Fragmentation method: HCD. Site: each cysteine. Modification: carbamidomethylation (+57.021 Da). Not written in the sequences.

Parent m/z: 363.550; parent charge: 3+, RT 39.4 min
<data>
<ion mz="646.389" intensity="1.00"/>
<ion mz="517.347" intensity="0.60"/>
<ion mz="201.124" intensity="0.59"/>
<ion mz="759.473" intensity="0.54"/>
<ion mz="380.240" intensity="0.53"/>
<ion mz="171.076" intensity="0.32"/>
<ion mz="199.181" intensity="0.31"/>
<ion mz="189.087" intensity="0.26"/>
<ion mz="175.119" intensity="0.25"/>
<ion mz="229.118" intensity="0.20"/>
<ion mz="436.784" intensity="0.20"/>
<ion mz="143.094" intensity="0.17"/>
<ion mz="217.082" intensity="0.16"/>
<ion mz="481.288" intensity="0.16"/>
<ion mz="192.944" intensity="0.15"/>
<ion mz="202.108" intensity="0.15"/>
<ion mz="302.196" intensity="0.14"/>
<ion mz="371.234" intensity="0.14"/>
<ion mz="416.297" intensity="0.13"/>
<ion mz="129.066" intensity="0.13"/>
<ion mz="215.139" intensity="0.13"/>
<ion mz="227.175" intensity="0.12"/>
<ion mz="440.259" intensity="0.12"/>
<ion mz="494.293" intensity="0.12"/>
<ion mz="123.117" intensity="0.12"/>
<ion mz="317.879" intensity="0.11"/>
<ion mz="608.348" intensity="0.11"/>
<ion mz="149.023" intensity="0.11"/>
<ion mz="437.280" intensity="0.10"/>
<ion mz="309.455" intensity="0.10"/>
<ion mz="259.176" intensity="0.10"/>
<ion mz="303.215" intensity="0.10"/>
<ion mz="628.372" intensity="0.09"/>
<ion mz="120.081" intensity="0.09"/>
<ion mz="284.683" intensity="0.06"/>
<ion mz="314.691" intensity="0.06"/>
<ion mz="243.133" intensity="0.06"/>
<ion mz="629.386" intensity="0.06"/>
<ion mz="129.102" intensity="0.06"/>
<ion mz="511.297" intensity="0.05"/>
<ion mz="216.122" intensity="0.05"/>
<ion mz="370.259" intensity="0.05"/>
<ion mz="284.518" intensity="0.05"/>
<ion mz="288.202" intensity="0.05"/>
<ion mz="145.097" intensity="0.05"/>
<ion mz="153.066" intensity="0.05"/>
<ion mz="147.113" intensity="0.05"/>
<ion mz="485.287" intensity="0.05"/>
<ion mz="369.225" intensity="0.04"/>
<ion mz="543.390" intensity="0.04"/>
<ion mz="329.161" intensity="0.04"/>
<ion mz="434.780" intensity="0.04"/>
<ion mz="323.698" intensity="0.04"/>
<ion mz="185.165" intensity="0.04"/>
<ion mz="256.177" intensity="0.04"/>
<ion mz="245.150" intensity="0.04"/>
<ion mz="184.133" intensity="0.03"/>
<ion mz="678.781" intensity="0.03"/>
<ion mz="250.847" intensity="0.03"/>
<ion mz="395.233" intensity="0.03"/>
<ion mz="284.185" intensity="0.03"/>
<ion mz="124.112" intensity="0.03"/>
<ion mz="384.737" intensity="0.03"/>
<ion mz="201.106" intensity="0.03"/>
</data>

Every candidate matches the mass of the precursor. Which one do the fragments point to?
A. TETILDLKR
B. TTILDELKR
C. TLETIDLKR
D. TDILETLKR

Option D: TDILETLKR. b and y ions matched to peaks: 4 for A, 4 for B, 5 for C and 12 for D.

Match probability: 0.99
Labelled peaks:
mz,ion
175.119,y1
189.087,a2
199.181,int. IL-CO
201.124,int. DI-CO
215.139,int. TL
217.082,b2
227.175,int. IL
229.118,int. DI
243.133,int. LE
259.176,y4^2+
303.215,y2
314.691,y5-H2O^2+
323.698,y5^2+
371.234,y6-H2O^2+
380.240,y6^2+
416.297,y3
436.784,y7^2+
485.287,y8-H2O^2+
494.293,y8^2+
517.347,y4
628.372,y5-H2O
646.389,y5
759.473,y6